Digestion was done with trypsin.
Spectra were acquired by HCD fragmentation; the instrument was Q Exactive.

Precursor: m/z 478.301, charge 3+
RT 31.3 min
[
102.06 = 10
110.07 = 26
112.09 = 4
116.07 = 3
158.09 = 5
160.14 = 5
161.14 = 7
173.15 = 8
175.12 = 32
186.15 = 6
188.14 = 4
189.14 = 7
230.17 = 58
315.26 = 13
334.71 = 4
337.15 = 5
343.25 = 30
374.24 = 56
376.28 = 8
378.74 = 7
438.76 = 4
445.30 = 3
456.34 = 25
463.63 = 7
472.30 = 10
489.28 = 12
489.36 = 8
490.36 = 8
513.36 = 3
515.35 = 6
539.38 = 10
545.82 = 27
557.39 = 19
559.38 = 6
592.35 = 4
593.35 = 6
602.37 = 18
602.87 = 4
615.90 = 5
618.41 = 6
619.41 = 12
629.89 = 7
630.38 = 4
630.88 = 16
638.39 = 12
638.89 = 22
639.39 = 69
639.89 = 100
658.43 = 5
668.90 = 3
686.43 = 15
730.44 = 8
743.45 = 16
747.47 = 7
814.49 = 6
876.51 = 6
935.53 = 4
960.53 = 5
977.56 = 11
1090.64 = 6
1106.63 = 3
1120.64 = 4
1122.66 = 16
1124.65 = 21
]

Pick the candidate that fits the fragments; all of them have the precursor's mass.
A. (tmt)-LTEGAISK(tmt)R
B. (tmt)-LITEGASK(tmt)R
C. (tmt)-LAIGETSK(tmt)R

B, sequence (tmt)-LITEGASK(tmt)R.

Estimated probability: 99%
Peaks accounted for:
immonium E 102.06
immonium R-NH3 112.09
y1-NH3 158.09
y1 175.12
whole tag 230.17
a1 315.26
b1 343.25
y5 2+ 374.24
y6 2+ 438.76
internal-SK(tmt) 445.30
b2 456.34
precursor-H2O 3+ 472.30
y7 2+ 489.28
y2-NH3 515.35
b3-H2O 539.38
y8 2+ 545.82
b3 557.39
y3 619.41
b8 2+ 629.89
a4 658.43
b4 686.43
y5-NH3 730.44
b5 743.45
y5 747.47
b6 814.49
y6 876.51
y7-NH3 960.53
y7 977.56
y8 1090.64